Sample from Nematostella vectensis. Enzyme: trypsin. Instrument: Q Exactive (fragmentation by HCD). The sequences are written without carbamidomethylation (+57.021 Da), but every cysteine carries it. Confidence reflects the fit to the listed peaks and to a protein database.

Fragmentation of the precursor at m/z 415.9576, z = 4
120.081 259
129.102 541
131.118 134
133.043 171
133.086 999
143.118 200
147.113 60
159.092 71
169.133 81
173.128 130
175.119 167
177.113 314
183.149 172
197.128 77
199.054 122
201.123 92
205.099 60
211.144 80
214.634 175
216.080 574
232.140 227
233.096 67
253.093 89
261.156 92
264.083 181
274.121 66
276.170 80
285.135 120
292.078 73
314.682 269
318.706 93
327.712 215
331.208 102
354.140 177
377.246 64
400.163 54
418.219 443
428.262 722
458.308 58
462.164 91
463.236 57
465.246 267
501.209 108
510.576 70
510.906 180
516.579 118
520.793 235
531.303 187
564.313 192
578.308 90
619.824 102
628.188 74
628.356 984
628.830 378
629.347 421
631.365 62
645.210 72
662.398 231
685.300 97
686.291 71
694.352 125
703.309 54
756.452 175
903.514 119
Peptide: ICMTDHFKPLWGR, probability 99%
Mods: only the fixed ones | Mass error: -0.1 ppm | Bond coverage: 12 of 12 | From protein: Ubiquitin-fold modifier-conjugating enzyme 1 (v1g214407, A7SM54) | Organism: Nematostella vectensis
Peak identities: 120.081 Imm-F; 133.043 Imm-C(cam); 159.092 Imm-W; 175.119 y1; 232.140 y2; 274.121 b2; 314.682 y5(2+); 354.140 int TDH; 400.163 int DHF; 418.219 y3; 463.236 y11(3+); 501.209 int TDHF; 516.579 y12(3+); 520.793 y8(2+); 531.303 y4; 578.308 y9(2+); 619.824 y10-H2O(2+); 628.356 y5; 628.830 y10(2+); 694.352 y11(2+); 756.452 y6; 903.514 y7